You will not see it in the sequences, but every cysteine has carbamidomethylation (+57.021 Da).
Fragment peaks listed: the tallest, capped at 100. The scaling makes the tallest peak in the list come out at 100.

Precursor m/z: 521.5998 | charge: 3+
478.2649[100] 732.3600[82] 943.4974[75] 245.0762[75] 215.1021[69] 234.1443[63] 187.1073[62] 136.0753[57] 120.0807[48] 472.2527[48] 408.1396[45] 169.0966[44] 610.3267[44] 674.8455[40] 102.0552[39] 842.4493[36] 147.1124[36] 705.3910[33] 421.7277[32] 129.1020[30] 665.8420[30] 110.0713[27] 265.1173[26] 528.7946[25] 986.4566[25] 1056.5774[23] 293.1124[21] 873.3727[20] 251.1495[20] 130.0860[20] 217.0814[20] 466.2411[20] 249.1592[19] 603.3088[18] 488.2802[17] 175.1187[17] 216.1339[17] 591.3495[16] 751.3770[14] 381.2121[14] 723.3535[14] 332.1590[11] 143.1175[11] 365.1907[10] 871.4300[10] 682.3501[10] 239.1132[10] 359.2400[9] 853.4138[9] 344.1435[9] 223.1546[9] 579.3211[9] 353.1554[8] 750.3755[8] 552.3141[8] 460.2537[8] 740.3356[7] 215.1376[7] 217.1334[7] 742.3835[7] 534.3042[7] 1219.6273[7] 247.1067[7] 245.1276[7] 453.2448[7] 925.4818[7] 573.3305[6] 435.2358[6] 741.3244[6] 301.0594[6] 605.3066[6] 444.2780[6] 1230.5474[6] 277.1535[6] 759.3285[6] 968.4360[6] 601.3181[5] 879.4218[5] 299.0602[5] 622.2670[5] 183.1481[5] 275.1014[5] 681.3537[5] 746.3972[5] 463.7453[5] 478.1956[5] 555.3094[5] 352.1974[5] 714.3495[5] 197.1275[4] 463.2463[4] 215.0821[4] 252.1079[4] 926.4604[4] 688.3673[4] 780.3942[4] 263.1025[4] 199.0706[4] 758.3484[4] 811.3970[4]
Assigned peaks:
| m/z | ion |
|---|---|
| 147.1124 | y1+ +K |
| 234.1443 | y2+ +S |
| 381.2121 | y3+ +F |
| 478.2649 | y4+ +P |
| 591.3495 | y5+ +L |
| 705.3910 | y6+ +N |
| 842.4493 | y7+ +H |
| 421.7277 | y7++ |
| 943.4974 | y8+ +T |
| 472.2527 | y8++ |
| 1056.5774 | y9+ +I |
| 528.7946 | y9++ |
| 610.3267 | y10++ +Y |
| 674.8455 | y11++ +E |
| 732.3600 | y12++ +D |
| 215.1021 | b2+ +VD |
| 344.1435 | b3+ +E |
| 129.1020 | y1-H2O+ |
| 130.0860 | y1-NH3+ |
| 216.1339 | y2-H2O+ |
| 460.2537 | y4-H2O+ |
| 688.3673 | y6-NH3+ |
| 925.4818 | y8-H2O+ |
| 463.2463 | y8-H2O++ |
| 601.3181 | y10-H2O++ |
| 665.8420 | y11-H2O++ |
| 723.3535 | y12-H2O++ |
| 187.1073 | a2+ |
| 197.1275 | int(IT-H2O) |
| 215.1376 | int(IT) |
| 217.0814 | int(DE-CO) |
| 217.1334 | int(PF-CO) |
| 239.1132 | int(TH) |
| 245.0762 | int(DE) |
| 245.1276 | int(PF) |
| 249.1592 | int(YI-CO) |
| 252.1079 | int(HN) |
| 265.1173 | int(EY-CO) |
| 275.1014 | int(EY-H2O) |
| 277.1535 | int(YI) |
| 293.1124 | int(EY) |
| 332.1590 | int(PFS) |
| 353.1554 | int(THN) |
| 365.1907 | int(HNL) |
| 408.1396 | int(DEY) |
| 466.2411 | int(ITHN) |
| 102.0552 | E immonium |
| 110.0713 | H immonium |
| 120.0807 | F immonium |
| 136.0753 | Y immonium |
| 463.7453 | y8-H2O++ iso1 |
Plausible peptides:
* VDEYITHNLPFSK (high, 99%)
Formula: C72H107N17O22 | Monoisotopic mass: 1561.7777 Da | Precursor mass error: -0.1 ppm | Neutral mass: 1561.778 Da | Order not fixed by the main ion series: none
Likely also present: HITTVEEFDEALR (3+, m/z 520.59): y1+ 175.1187, b2+ 251.1495, b3+ 352.1974, y3+ 359.2400, b4+ 453.2448, y4+ 488.2802, b5+ 552.3141, y5+ 603.3088, b6+ 681.3537, y6+ 750.3755, y7+ 879.4218

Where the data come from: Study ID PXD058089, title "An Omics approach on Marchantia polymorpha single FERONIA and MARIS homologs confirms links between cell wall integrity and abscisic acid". Origin (species): Marchantia polymorpha. Experimental condition: run type: fraction series; material: thallus with rhizoids; pooled conditions: Tak-1, Tak-2, Mpfer-1, Mpmri-1; extract: strong cation exchange fractionation; fraction: SCX fraction 8. The proteins were cleaved with trypsin. Recorded with HCD fragmentation (instrument: Q Exactive Plus).